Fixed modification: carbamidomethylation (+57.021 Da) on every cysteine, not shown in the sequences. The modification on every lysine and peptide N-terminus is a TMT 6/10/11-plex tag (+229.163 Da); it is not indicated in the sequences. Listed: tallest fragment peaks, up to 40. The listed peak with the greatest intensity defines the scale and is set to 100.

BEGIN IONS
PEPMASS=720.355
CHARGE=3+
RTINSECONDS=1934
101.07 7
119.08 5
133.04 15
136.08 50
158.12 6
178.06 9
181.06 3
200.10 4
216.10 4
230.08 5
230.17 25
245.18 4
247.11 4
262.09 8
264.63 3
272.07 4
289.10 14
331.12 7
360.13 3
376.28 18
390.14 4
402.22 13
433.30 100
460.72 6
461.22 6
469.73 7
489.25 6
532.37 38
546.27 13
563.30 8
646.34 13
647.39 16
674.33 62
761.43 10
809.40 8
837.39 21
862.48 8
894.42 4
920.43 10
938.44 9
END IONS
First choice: GDSGQYTCQATNDVGK - high
Modifications: only the fixed ones
Intensity explained: 87%
Protein: Titin (Ttn, A2ASS6)
Location: 7224-7239
Species: Mus musculus
Order not fixed by the main ion series: G1-D2, C8-A10
Fragment ions: 433.30 is y2, 674.33 is b5, 136.08 is imm(Y), 532.37 is y3, 230.17 is tag ion, 837.39 is b6, 376.28 is y1, 647.39 is y4, 133.04 is imm(C(cam)), 289.10 is internal-CQ, 646.34 is a5, 546.27 is b4, 402.22 is b2, 761.43 is y5, 920.43 is b7-H2O, 938.44 is b7, 809.40 is a6, 262.09 is internal-TC, 862.48 is y6, 331.12 is internal-TND, 101.07 is imm(Q), 489.25 is b3, 230.08 is internal-ND, 216.10 is internal-TN, 390.14 is internal-TCQ, 200.10 is internal-QA, 360.13 is internal-CQA

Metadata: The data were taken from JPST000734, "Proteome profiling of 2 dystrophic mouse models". Organism of origin: Mus musculus. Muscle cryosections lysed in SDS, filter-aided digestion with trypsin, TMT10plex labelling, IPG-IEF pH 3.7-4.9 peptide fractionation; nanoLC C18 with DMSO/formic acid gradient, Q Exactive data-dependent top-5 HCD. Conditions of this sample: strain: C57BL/6 background; material: tibialis anterior muscle; health: mixed: healthy and Duchenne muscular dystrophy models; time: 16 weeks of age; multiplexed genotypes: wild type, mdx, mdx52 (3 mice each); fraction: IEF fraction 20. For digestion, trypsin was used. Instrument used: Q Exactive. Fragmentation used: HCD.